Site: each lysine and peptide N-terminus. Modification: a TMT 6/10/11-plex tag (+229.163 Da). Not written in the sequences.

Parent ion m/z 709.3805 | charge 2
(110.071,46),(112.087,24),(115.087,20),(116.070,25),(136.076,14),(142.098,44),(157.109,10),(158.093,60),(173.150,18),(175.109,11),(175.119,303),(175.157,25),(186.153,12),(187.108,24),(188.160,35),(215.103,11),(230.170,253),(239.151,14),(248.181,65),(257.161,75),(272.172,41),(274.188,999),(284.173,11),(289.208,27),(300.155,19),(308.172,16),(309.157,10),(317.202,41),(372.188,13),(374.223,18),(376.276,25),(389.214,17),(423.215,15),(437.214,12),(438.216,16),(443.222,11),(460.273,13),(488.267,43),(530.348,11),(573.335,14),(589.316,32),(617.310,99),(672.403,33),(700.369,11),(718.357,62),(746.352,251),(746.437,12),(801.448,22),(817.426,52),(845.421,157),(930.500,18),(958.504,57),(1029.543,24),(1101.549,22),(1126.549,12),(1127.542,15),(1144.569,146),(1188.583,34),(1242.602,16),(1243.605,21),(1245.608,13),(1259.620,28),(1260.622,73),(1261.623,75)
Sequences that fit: {"SGNEEVLADVR": 0.99}
Modified residues: only the fixed ones; Molecular formula: C56[13C]4H101N16[15N]O22; Theoretical neutral mass: 1416.7412 Da; Intensity explained: 79%; Cleavages seen: 10 of 10; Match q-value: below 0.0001; Protein match: Glutamine-dependent NAD(+) synthetase (NADSYN1, Q6IA69); Protein's organism: Homo sapiens; Neutral mass: 1416.746 Da; Residues whose order the peaks leave open: none
Explained peaks:
175.12 → y1
274.19 → y2
389.21 → y3
573.34 → y5
672.40 → y6
801.45 → y7
1101.55 → y10
317.20 → b1
374.22 → b2
488.27 → b3
617.31 → b4
746.35 → b5
845.42 → b6
958.50 → b7
1029.54 → b8
1144.57 → b9
157.11 → y1-H2O
158.09 → y1-NH3
257.16 → y2-NH3
372.19 → y3-NH3
443.22 → y4-NH3
1126.55 → b9-H2O
1127.54 → b9-NH3
289.21 → a1
460.27 → a3
589.32 → a4
718.36 → a5
817.43 → a6
700.37 → precursor-H2O++
187.11 → int. DV-CO
215.10 → int. DV
300.16 → int. LAD
112.09 → imm. R-NH3
230.17 → cleaved tag

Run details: Sample source (organism): Homo sapiens. Cleavage enzyme: trypsin. Spectra from LTQ Orbitrap, fragmentation method HCD.